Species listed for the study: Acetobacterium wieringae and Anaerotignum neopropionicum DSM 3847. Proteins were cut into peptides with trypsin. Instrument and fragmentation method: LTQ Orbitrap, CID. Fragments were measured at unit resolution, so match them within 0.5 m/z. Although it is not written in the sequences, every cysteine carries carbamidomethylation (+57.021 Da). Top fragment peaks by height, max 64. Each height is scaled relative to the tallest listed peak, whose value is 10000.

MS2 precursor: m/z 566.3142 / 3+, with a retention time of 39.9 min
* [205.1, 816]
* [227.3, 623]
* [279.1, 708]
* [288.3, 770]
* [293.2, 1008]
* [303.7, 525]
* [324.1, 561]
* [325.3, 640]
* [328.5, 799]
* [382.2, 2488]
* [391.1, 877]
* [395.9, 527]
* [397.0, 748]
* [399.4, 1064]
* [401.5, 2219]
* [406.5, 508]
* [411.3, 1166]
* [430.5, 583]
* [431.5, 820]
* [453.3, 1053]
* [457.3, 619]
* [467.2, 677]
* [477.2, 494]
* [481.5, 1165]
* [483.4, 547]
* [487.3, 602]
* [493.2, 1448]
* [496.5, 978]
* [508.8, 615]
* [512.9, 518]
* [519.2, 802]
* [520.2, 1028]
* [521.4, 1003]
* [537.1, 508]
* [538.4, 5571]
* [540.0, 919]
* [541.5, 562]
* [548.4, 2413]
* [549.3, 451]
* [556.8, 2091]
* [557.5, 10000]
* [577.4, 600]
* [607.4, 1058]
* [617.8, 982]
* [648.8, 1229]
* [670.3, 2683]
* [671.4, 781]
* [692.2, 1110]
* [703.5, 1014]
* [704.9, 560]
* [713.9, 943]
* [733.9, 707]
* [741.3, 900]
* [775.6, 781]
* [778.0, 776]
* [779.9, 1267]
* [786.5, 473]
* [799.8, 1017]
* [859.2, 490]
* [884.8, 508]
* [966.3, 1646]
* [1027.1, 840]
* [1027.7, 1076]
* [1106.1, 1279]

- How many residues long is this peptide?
  16 residues long.

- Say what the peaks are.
  y2 288.3 | y3 401.5 | y5 557.5 | b2 227.3 | b5 541.5 | b7 741.3 | b9++ 457.3 | b13++ 648.8 | y4-NH3 483.4 | b4-NH3 453.3 | b6 or y6 670.3 | y10 or b10 1027.7

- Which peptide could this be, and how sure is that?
  LLDQAEAGDNIGVLLR (confidence 0.99)

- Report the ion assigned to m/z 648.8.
  m/z 648.8 is assigned as b13++, that is, the first 13 residues (LLDQAEAGDNIGV), charge 2+.

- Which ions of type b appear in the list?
  b2, b5, b7, b9 and b13.